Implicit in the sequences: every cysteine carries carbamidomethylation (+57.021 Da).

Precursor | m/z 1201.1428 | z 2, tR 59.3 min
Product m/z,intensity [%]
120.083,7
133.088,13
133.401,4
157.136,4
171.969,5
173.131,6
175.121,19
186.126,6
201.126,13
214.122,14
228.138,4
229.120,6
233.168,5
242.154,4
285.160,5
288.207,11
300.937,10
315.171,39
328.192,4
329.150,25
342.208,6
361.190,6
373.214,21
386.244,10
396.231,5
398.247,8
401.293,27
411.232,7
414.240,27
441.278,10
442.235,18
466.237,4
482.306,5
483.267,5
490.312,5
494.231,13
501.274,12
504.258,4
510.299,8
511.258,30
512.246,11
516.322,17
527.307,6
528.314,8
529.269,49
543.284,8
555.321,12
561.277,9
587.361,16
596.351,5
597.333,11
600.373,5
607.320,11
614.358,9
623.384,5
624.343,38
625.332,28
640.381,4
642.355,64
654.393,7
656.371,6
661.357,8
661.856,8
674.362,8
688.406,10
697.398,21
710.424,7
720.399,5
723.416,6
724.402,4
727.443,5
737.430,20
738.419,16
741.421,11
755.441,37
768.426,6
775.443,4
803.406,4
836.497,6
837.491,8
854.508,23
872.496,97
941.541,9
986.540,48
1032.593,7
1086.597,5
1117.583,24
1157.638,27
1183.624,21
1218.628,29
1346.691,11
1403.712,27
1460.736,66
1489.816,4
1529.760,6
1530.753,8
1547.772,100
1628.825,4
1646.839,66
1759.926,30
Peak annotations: a2 = 173.131, y1 = 175.121, internal-NV-CO = 186.126, b2 = 201.126, internal-NV = 214.122, internal-LN = 228.138, internal-DI = 229.120, y2 = 288.207, b3 = 315.171, internal-VDI = 328.192, internal-NVD = 329.150, internal-DII = 342.208, a4 = 386.244, b4-H2O = 396.231, y3 = 401.293, b4 = 414.240, internal-VDII = 441.278, internal-LNVD = 442.235, a5 = 501.274, b5-H2O = 511.258, b5-NH3 = 512.246, y4 = 516.322, b5 = 529.269, y5 = 587.361, a6 = 614.358, b6-H2O = 624.343, b6-NH3 = 625.332, b6 = 642.355, y6 = 688.406, a7 = 727.443, b7-H2O = 737.430, b7-NH3 = 738.419, b7 = 755.441, y7 = 775.443, b8-H2O = 836.497, b8-NH3 = 837.491, b8 = 854.508, y8 = 872.496, b9 = 941.541, y9 = 986.540, y10 = 1117.583, y11 = 1218.628, y12 = 1346.691, y13 = 1403.712, y14 = 1460.736, y15-NH3 = 1530.753, y15 = 1547.772, y16-H2O = 1628.825, y16 = 1646.839, y17 = 1759.926
Hits:
1. SLNVDIIVSGGQTMNPSTADLLR (confident)
Chemical formula: C101H173N29O36S | Precursor error: +16.3 ppm | Share of listed intensity explained: 75% | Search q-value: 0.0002 | Measured neutral mass: 2400.271 Da

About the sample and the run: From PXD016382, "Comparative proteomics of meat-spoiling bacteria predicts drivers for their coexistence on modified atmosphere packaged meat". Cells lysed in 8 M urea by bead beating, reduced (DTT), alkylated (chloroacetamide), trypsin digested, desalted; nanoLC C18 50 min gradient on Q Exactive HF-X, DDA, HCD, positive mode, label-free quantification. Sample details: material: bacterial cells; medium: meat simulation medium; time: exponential growth phase. Enzyme: trypsin. The peptide ions were fragmented by HCD; the mass spectrometer was Q Exactive HF-X.